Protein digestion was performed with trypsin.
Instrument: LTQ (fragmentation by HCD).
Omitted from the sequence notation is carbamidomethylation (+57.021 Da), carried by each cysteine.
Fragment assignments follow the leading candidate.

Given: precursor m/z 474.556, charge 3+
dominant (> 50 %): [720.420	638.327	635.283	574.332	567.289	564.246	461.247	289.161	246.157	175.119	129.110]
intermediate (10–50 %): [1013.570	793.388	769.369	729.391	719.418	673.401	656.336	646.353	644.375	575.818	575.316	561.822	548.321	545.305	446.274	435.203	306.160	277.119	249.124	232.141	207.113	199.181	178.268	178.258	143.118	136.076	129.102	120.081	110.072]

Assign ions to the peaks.
y1 175.119; y2 306.160; y3 435.203; y4 564.246; b5-H2O 567.289; y5 635.283; b6-H2O 638.327; b6 656.336; b7-H2O 769.369

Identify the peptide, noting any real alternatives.
EALRDAMAEEMR (prob. 99%)

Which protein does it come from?
Pyruvate dehydrogenase E1 component subunit beta (pdhA2, Q2K8W6), residues 146 to 157.

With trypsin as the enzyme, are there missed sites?
Number missed: 1, directly after R4.